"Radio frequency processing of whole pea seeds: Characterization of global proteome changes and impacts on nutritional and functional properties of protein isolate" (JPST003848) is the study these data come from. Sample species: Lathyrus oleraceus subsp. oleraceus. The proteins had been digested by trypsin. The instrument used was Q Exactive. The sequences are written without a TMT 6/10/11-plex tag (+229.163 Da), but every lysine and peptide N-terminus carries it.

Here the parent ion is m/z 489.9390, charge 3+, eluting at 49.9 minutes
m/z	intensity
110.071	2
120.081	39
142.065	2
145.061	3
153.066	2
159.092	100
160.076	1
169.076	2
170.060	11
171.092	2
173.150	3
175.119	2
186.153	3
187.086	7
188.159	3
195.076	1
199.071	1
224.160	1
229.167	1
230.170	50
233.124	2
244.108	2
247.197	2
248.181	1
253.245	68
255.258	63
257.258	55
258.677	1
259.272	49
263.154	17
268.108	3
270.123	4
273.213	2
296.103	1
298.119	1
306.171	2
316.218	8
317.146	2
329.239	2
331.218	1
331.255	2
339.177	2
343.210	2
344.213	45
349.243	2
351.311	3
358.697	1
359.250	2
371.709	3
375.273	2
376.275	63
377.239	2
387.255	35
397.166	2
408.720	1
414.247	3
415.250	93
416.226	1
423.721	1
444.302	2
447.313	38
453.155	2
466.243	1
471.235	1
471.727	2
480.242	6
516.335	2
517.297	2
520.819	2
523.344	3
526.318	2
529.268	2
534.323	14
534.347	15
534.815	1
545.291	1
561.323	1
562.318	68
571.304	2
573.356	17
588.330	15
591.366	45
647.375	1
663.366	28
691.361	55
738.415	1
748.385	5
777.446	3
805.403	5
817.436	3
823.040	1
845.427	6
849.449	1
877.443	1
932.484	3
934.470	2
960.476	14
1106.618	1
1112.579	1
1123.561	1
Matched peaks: 159.092 is imm W | 415.250 is b2 | 562.318 is b3 | 376.275 is y1 | 691.361 is b4 | 230.170 is tag ion | 591.366 is y4 | 344.213 is b1 | 120.081 is imm F | 447.313 is y2 | 387.255 is a2 | 663.366 is a4 | 573.356 is y4-H2O | 534.347 is y3 | 534.323 is a3 | 316.218 is a1 | 145.061 is internal GS | 777.446 is y5 | 516.335 is y3-H2O | 934.470 is b6 | 244.108 is internal WG | 359.250 is y1-NH3 | 224.160 is y2²⁺ | 545.291 is b3-NH3 | 877.443 is b5 | 849.449 is a5
What it could be: {"NAFEWGSAK": "firm"}
Mods: only the fixed ones; Formula: C62[13C]8H104N14[15N]2O18; Error: +1.9 ppm; Explained intensity: 63%; Cleavages seen: 8 of 8; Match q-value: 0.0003; Protein's organism: Pisum sativum; Precursor neutral mass: 1466.795 Da; Stretches of unproven order: none